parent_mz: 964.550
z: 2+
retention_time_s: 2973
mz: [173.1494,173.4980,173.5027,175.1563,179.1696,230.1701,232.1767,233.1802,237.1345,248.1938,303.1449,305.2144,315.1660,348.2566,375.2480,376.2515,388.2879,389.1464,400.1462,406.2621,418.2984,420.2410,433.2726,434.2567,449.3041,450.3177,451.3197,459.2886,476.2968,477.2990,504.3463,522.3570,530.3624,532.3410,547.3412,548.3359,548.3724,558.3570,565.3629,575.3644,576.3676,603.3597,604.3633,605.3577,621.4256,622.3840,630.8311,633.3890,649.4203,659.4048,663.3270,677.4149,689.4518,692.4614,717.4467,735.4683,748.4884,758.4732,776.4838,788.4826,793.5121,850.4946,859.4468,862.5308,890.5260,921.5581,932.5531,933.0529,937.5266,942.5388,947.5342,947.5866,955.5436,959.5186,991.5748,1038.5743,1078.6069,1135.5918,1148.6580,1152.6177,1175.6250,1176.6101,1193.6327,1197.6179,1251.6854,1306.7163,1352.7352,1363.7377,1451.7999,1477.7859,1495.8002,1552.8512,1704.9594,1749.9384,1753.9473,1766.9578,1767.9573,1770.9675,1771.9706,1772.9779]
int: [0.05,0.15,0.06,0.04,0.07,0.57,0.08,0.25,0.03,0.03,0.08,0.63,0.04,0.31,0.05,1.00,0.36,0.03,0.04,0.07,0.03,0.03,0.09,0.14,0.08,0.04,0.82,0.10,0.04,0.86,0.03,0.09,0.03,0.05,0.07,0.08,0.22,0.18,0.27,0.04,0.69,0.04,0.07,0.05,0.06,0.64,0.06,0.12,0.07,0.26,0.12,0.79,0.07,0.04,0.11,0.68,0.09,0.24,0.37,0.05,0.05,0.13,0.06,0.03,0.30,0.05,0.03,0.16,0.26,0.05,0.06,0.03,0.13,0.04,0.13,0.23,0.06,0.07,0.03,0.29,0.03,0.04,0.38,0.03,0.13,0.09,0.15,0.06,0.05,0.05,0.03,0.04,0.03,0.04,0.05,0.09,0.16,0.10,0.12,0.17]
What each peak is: 451.3197 -> y_1 +K[+304.2071], 565.3629 -> y_2 +N, 622.3840 -> y_3 +G, 735.4683 -> y_4 +L, 850.4946 -> y_5 +D, 937.5266 -> y_6 +S, 1038.5743 -> y_7 +T, 1152.6177 -> y_8 +N, 1251.6854 -> y_9 +V, 1352.7352 -> y_10 +T, 1451.7999 -> y_11 +V, 1552.8512 -> y_12 +T, 376.2515 -> b_1 +[+304.2071]-A, 477.2990 -> b_2 +T, 576.3676 -> b_3 +V, 677.4149 -> b_4 +T, 776.4838 -> b_5 +V, 890.5260 -> b_6 +N, 991.5748 -> b_7 +T, 1078.6069 -> b_8 +S, 1193.6327 -> b_9 +D, 1306.7163 -> b_10 +L, 1363.7377 -> b_11 +G, 1477.7859 -> b_12 +N, 548.3359 -> y_2-NH3, 605.3577 -> y_3-NH3, 1135.5918 -> y_8-NH3, 459.2886 -> b_2-H2O, 558.3570 -> b_3-H2O, 659.4048 -> b_4-H2O, 758.4732 -> b_5-H2O, 1175.6250 -> b_9-H2O, 1176.6101 -> b_9-NH3, 348.2566 -> a_1, 449.3041 -> a_2, 548.3724 -> a_3, 649.4203 -> a_4, 748.4884 -> a_5, 862.5308 -> a_6, 955.5436 -> precursor-H2O^2, 315.1660 -> internal TVN, 305.2144 -> cleaved tag
Top hit: [+304.2071]-ATVTVNTSDLGNK[+304.2071]
Conf.: 99%
Formula: C70[13C]14H144N18[15N]4O28
Bonds covered: 12 of 12
Protein match: Inositol 1,4,5-trisphosphate-gated calcium channel ITPR1 (Itpr1, P29994)
Organism: Rattus norvegicus
Neutral mass: 1927.085 Da

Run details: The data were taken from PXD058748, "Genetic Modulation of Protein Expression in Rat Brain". Taxonomy: Rattus norvegicus. Experimental condition: material: whole brain. Peptides were produced with trypsin as the protease. Mass spectrometer Orbitrap Fusion, fragmentation HCD.